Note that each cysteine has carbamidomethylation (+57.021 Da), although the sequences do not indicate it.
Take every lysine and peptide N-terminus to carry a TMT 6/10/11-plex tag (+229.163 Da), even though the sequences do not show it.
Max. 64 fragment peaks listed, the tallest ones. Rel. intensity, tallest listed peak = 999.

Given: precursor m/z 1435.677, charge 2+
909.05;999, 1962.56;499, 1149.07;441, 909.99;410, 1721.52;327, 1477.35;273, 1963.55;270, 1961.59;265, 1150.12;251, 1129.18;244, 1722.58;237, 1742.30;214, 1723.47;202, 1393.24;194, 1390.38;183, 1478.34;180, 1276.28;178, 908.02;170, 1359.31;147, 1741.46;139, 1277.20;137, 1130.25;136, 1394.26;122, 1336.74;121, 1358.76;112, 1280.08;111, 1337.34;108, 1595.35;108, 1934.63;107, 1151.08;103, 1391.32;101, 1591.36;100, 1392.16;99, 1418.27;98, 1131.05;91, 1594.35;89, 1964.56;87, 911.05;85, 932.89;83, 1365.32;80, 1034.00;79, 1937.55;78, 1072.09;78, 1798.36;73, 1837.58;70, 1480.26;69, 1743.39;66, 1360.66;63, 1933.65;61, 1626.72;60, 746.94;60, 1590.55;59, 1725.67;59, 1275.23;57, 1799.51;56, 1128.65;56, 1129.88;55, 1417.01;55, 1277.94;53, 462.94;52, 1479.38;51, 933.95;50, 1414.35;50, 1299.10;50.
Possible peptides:
* N(deam)ECLWTDMLSNFGYPGYQ(deam)SK, 0.70
* N(deam)ECLWTDMLSN(deam)FGYPGYQSK, 0.20
Source protein: Metalloproteinase inhibitor 3 (TIMP3, P35625) | Protein's organism: Homo sapiens
What each peak is under the best match: y2 at 462.94; b4 at 746.94; y6 at 909.05; y6 13C at 909.99; y7 at 1072.09; y8 at 1129.18; b7 at 1149.07; b7 13C at 1150.12; y9 at 1276.28; y9 13C at 1277.20; b8 at 1280.08; a9 at 1365.32; y10 at 1390.38; y10 13C at 1391.32; b9 at 1393.24; b9 13C at 1394.26; y11 at 1477.35; y11 13C at 1478.34; b10 at 1480.26; y12 at 1590.55; b11 at 1594.35; b11 13C at 1595.35; y13 at 1721.52; y13 13C at 1722.58; b12 at 1741.46; b13 at 1798.36; b13 13C at 1799.51; a14 at 1933.65; y15 at 1937.55; b14 at 1961.59

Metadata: Material from Homo sapiens was analysed. Experimental condition: material: lens capsule; fraction: 29% acetonitrile elution step. The protein sample was treated with trypsin for digestion. Fragment spectra were generated by CID and measured on Orbitrap Fusion. Fragment masses are of low resolution, good to about 0.5 m/z.